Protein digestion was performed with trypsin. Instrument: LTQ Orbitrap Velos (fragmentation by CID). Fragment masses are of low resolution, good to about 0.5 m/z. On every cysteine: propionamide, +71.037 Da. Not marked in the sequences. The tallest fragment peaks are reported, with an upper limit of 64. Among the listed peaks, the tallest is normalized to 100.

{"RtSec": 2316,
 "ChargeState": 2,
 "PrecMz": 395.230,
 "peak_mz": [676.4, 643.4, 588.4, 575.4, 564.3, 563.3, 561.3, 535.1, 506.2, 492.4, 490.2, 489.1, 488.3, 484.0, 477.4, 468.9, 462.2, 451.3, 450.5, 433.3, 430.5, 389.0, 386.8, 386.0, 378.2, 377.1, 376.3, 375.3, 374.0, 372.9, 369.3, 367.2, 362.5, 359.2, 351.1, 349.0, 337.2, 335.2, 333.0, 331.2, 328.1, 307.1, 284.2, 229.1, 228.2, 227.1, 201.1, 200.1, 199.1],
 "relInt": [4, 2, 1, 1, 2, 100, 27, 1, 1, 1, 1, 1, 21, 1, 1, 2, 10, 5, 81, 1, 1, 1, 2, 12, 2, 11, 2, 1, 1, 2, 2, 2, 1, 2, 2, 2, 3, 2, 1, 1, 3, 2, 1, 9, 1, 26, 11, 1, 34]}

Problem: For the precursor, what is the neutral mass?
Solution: Computed: 788.445 Da. Method: (m/z − 1.00728) × 2.

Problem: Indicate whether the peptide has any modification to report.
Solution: None to report.

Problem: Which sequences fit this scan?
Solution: LIGIMDK (prob. 0.90)

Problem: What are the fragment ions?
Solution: 199.1 -> a2, 227.1 -> b2, 376.3 -> y3-NH3, 386.0 -> parent-H2O^2+, 488.3 -> y4-H2O, 489.1 -> y4-H2O M+1, 563.3 -> y5, 564.3 -> y5 M+1, 676.4 -> y6

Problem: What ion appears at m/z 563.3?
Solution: m/z 563.3 = y5; the last 5 residues (GIMDK), charge 1+.

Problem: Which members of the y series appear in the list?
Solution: y5 and y6.